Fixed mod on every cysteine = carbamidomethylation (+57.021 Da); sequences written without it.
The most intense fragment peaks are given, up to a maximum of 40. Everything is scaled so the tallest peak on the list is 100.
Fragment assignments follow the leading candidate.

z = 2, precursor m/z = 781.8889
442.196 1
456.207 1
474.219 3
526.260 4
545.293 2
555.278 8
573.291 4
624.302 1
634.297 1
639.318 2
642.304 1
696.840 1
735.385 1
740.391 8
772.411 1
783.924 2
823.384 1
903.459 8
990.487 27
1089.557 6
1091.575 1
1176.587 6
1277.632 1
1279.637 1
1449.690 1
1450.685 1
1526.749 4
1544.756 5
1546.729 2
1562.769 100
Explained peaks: y_4+ at 526.260 | y_5+ +K[hydroxyisobutyryl] at 740.391 | y_6+ +Y at 903.459 | y_7+ +S at 990.487 | y_8+ +V at 1089.557 | y_9+ +S at 1176.587 | y_10+ +T at 1277.632 | y_10++ at 639.318 | y_11++ +D at 696.840 | y_12+ +G at 1449.690 | b_5+ at 474.219 | b_6+ +V at 573.291 | b_8+ +SY at 823.384 | b_5-H2O+ at 456.207 | b_6-H2O+ at 555.278 | b_7-H2O+ at 642.304 | a_6+ at 545.293 | precursor+ at 1562.769 | y_12+ isotope at 1450.685
Best match: IGDTSVSYK[hydroxyisobutyryl]YTSR
Estimated confidence: good, 90%
Mods: hydroxyisobutyrylation on K9
Mass error: +0.5 ppm
Share of listed intensity explained: 90%
Protein match: Lamin-B1 (Lmnb1, P14733)
Residues the ladder does not order: Y10-R13

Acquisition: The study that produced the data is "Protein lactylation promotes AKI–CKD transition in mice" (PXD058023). Sample organism: Mus musculus. Experimental condition: material: kidney. The protease here was trypsin. These spectra were measured on timsTOF Pro. Processing: isotope clusters collapsed and converted to charge 1; other peaks left as measured.